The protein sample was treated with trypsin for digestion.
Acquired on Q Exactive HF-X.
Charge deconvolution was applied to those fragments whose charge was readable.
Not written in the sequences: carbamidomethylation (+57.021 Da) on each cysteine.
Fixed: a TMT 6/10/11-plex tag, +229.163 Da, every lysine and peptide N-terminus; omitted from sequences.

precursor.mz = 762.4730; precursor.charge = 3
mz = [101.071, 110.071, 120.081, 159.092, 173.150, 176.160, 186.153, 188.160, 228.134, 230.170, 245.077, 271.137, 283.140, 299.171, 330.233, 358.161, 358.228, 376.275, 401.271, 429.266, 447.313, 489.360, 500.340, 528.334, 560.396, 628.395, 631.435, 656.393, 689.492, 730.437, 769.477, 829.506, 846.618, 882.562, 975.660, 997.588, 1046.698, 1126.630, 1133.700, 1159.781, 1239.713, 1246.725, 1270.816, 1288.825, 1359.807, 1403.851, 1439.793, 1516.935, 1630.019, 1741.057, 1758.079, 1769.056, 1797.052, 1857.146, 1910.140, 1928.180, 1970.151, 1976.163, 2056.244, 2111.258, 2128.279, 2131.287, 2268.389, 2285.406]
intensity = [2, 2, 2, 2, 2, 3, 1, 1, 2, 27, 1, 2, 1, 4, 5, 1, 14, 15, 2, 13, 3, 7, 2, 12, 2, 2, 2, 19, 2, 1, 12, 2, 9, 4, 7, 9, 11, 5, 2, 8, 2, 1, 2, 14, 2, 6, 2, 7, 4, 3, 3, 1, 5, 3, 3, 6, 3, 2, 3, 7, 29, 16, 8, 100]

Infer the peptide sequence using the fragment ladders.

Charge 3+ and m/z 762.4730 put the neutral mass of the precursor at 2284.397 Da.

The y series goes from the C-terminus, and its starting value is water plus a proton (19.018):
y1 376.275: +357.257 = K(+229.16)
y2 489.360: +113.085 = L/I
y3 846.618: +357.258 = K(+229.16)
y4 975.660: +129.042 = E
y5 1046.698: +71.038 = A
y6 1159.781: +113.083 = L/I
y7 1288.825: +129.044 = E
y8 1403.851: +115.026 = D
y9 1516.935: +113.084 = L/I
y10 1630.019: +113.084 = L/I
y11 1758.079: +128.060 = Q
y12 1857.146: +99.067 = V
y13 1928.180: +71.034 = A
Intact peptide (MH+) less the final y ion: 357.22 = Q with the terminal +229.16

b series, read from the N-terminus, starting from a proton (1.007):
b1 358.228: +357.221 = Q with the terminal +229.16
b2 429.266: +71.038 = A
b3 528.334: +99.068 = V
b4 656.393: +128.059 = Q
b5 769.477: +113.084 = L/I
b6 882.562: +113.085 = L/I
b7 997.588: +115.026 = D
b8 1126.630: +129.042 = E
b9 1239.713: +113.083 = L/I
b11 1439.793: +200.080 = a gap (could be A + E, in either order)
b12 1797.052: +357.259 = K(+229.16)
b13 1910.140: +113.088 = L/I
From: last b ion; to: whole peptide (MH+ - H2O); difference: 357.25 = K(+229.16)

The assignment is QAVQILDELAEKLK, and calculation gives its mass as 2284.397 Da. Caveat: nothing in these steps tells L from I.

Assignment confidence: 99%
Interpreted peaks: y1 at 376.275, y2 at 489.360, y3 at 846.618, y4 at 975.660, y5 at 1046.698, y6 at 1159.781, y7 at 1288.825, y8 at 1403.851, y9 at 1516.935, y10 at 1630.019, y11 at 1758.079, y12 at 1857.146, y13 at 1928.180, b1 at 358.228, b2 at 429.266, b3 at 528.334, b4 at 656.393, b5 at 769.477, b6 at 882.562, b7 at 997.588, b8 at 1126.630, b9 at 1239.713, b11 at 1439.793, b12 at 1797.052, b13 at 1910.140, y7-H2O at 1270.816, y11-NH3 at 1741.057, a1 at 330.233, a2 at 401.271, a3 at 500.340, a4 at 628.395, a12 at 1769.056, parent at 2285.406, int. VQ at 228.134, int. DE at 245.077, int. AVQ at 299.171, int. LDE at 358.161, Q immonium at 101.071, cleaved tag at 230.170